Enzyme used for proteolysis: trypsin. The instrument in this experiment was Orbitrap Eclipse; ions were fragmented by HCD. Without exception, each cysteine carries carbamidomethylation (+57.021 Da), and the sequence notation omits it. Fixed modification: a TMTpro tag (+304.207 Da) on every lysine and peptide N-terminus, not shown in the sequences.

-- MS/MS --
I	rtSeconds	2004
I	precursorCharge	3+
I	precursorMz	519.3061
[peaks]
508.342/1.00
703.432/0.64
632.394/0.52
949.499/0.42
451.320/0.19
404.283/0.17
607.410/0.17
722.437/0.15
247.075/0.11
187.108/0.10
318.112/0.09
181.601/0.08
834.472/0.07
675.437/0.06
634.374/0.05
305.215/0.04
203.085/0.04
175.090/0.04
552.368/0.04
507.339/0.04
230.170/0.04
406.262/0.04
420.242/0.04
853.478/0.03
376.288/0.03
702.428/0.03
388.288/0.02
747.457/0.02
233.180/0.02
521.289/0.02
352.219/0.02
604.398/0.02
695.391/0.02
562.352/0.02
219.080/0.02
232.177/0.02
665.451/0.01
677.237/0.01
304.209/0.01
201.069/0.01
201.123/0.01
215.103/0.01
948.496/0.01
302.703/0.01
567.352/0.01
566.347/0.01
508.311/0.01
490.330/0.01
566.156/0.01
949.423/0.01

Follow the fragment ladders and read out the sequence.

Given a precursor m/z of 519.3061 and a charge of 3+, the neutral mass equals 1554.896 Da.

y series, read from the C-terminus, beginning at water plus a proton (19.018):
y1 451.320: +432.302 = K(+304.21)
y2 508.342: +57.022 = G
y3 607.410: +99.068 = V
y4 722.437: +115.027 = D
y5 853.478: +131.041 = M
Last y -> MH+ (whole peptide): 702.43 = an open gap

b series | from N-terminus | start H+ (1.007):
b1 404.283: +403.276 = V with the terminal +304.21
b3 632.394: +228.111 = perhaps D + L/I, or E + V, or M + P (order unknown)
b4 703.432: +71.038 = A
b5 834.472: +131.040 = M
b6 949.499: +115.027 = D
The gap from the last b ion to the whole peptide (MH+, less water) is 588.39, which corresponds to perhaps K(+304.21) + R (order unknown)

Partial sequence: V[gap 228.111]AMDVGK.

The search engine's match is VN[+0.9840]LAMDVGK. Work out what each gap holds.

228.111: N[+0.9840]L, 228.111 by calculation
Its calculated mass is 1554.894 Da, and the precursor gives 1554.896.

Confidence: highly likely
Matched peaks: internal AM-CO = 175.090, internal DV-CO = 187.108, internal AM = 203.085, internal DV = 215.103, internal MD-CO = 219.080, internal MD = 247.075, y3++ = 304.209, whole tag = 305.215, internal AMD = 318.112, a1+ = 376.288, b1+ = 404.283, y1+ = 451.320, y2-H2O+ = 490.330, y2+ = 508.342, a3+ = 604.398, y3+ = 607.410, b3+ = 632.394, a4+ = 675.437, b4+ = 703.432, y4+ = 722.437, b5+ = 834.472, y5+ = 853.478, b6+ = 949.499